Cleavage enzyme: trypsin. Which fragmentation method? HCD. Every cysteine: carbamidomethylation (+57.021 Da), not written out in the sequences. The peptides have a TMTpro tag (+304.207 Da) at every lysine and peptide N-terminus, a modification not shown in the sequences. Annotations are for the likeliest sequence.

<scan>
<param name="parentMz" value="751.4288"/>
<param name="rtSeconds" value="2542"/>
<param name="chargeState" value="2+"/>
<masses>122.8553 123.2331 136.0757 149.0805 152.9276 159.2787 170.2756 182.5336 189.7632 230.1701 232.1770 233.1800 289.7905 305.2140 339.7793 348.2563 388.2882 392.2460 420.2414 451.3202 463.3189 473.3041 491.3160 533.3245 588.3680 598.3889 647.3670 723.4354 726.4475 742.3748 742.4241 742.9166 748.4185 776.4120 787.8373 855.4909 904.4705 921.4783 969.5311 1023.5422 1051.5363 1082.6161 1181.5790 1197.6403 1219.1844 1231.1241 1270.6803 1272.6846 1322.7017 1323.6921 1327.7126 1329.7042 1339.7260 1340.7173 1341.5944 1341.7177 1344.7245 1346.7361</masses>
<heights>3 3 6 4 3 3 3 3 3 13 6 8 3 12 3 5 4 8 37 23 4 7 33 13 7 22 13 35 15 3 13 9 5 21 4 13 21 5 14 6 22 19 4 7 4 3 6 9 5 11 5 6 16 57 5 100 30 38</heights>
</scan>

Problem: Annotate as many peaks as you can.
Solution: {"451.3202": "y1 +K", "598.3889": "y2 +F", "726.4475": "y3 +Q", "855.4909": "y4 +E", "969.5311": "y5 +N", "1082.6161": "y6 +L", "420.2414": "b1 +D", "533.3245": "b2 +L", "647.3670": "b3 +N", "776.4120": "b4 +E", "904.4705": "b5 +Q", "1051.5363": "b6 +F", "392.2460": "a1", "748.4185": "a4", "1023.5422": "a6", "742.4241": "prec-H2O++", "742.9166": "prec-NH3++", "305.2140": "intact tag"}

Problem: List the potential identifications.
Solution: DLNEQFK (prob. 0.99)

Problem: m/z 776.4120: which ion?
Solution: That peak, m/z 776.4120, is b4: the first 4 residues (DLNE), charge 1+.

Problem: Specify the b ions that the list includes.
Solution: b1, b2, b3, b4, b5 and b6.